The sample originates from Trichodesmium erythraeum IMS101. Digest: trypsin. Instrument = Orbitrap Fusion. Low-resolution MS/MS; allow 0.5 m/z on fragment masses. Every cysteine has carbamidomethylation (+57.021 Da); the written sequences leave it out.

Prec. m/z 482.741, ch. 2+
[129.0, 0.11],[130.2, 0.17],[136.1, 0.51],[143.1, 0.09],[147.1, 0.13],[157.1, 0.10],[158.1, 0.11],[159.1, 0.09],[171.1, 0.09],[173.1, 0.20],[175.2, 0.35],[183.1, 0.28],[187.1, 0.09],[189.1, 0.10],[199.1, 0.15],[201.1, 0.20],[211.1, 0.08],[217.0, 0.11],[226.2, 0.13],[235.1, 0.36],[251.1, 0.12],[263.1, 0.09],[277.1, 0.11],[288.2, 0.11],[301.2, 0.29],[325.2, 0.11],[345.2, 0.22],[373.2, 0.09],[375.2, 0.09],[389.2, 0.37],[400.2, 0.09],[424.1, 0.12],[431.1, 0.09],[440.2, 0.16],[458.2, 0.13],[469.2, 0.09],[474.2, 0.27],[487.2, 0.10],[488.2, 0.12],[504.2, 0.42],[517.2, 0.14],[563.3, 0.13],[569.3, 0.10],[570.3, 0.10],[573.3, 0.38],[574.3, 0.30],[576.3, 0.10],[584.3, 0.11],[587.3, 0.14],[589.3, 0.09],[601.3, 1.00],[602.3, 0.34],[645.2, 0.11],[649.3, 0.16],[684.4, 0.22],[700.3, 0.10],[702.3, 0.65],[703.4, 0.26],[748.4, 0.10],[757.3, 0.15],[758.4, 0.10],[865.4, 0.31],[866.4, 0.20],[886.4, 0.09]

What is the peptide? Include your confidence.
ESFPDTIR (confidence 99%)

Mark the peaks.
  157.1 y1-18
  158.1 y1-17
  175.2 y1
  189.1 a2
  199.1 b2-18
  217.0 b2
  288.2 y2
  301.2 y5(2+)
  389.2 y3
  504.2 y4
  576.3 b5
  584.3 y5-17
  601.3 y5
  602.3 y5 13C
  748.4 y6